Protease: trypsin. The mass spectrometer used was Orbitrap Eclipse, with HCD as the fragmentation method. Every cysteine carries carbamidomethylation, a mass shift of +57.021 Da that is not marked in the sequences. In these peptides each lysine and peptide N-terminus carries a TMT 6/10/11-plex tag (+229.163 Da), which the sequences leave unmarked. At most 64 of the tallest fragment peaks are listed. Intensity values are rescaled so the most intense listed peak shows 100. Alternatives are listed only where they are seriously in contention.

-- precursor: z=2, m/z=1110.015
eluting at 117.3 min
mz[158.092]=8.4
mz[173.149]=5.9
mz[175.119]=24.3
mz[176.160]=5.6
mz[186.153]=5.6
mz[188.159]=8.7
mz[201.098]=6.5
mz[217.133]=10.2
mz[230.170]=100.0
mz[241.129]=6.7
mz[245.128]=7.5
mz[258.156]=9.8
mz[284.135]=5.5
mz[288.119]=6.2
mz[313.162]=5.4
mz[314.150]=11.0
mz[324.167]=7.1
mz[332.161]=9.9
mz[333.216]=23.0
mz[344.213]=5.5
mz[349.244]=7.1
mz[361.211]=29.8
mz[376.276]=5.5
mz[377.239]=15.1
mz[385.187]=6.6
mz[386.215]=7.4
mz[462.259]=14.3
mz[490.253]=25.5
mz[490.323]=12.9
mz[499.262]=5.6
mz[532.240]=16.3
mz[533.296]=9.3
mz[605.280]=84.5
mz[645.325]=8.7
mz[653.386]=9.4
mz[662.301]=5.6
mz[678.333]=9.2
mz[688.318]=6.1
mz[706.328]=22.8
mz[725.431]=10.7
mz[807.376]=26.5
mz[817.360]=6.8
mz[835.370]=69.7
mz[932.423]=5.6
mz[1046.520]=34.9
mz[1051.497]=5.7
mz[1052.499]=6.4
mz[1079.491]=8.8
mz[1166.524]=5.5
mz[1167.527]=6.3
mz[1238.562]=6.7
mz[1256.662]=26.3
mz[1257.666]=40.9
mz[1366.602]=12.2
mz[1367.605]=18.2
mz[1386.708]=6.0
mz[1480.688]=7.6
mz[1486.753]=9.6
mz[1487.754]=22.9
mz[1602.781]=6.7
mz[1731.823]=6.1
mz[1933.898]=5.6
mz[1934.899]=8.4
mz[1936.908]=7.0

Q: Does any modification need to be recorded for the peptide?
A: Yes, specifically oxidation on M15 and oxidation on M16.

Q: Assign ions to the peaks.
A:
175.119,y1 +R
361.211,b1 +M
490.253,b2 +E
605.280,b3 +D
706.328,b4 +T
835.370,b5 +E
932.423,b6 +P
1079.491,b7 +F
1166.524,b8 +S
1366.602,b10 +AE
158.092,y1-NH3
258.156,y2-CH4SO
688.318,b4-H2O
817.360,b5-H2O
333.216,a1
462.259,a2
678.333,a4
807.376,a5
1051.497,a7
288.119,SAE internal
314.150,PFS-H2O internal
332.161,PFS internal
532.240,PFSAE internal
645.325,PFSAEL internal
230.170,tag ion
1052.499,a7 isotope
1167.527,b8 isotope
1367.605,b10 isotope

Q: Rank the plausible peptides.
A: MEDTEPFSAELLSAM(ox)M(ox)R (99%)

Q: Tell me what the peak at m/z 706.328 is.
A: Assignment for m/z 706.328: b4, i.e. the first 4 residues (MEDT), charge 1+.

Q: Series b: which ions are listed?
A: b1, b2, b3, b4, b5, b6, b7, b8 and b10.

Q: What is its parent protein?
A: Guanine nucleotide-binding protein G(o) subunit alpha (Gnao1, P18872), residues 114 to 130.